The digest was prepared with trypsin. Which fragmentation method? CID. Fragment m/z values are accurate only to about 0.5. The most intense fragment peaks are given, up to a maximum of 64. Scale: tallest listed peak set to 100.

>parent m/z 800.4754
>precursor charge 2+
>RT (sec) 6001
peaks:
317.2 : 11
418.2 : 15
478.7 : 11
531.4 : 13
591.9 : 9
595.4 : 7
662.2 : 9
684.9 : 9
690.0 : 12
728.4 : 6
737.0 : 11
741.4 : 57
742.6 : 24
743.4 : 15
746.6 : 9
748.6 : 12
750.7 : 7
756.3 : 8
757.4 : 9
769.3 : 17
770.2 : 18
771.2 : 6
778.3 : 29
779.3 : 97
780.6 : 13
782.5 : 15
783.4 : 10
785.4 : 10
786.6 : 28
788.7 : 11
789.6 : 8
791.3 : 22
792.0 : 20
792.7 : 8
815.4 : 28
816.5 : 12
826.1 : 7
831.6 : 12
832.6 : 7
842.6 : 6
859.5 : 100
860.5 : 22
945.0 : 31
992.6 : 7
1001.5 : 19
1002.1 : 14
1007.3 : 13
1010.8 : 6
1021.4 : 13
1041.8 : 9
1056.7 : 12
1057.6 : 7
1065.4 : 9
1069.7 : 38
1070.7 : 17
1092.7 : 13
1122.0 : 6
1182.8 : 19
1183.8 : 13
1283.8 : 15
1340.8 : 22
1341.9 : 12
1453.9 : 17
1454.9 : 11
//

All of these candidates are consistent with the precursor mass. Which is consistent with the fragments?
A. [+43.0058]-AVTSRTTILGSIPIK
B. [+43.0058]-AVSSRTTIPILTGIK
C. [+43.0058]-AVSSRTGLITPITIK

[+43.0058]-AVSSRTTIPILTGIK, labeled B. Number of matched b and y ions: 3 for A, 15 for B and 7 for C.

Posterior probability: 85%
Ions assigned:
- y3, 317.2
- y4, 418.2
- y5, 531.4
- b11++, 591.9
- b7-H2O, 728.4
- y7, 741.4
- y7 isotope, 742.6
- b8-NH3, 842.6
- b8, 859.5
- b8 isotope, 860.5
- y10, 1056.7
- y10 isotope, 1057.6
- b10, 1069.7
- b10 isotope, 1070.7
- b11, 1182.8
- b11 isotope, 1183.8
- b12, 1283.8
- b13, 1340.8
- b13 isotope, 1341.9
- b14, 1453.9
- b14 isotope, 1454.9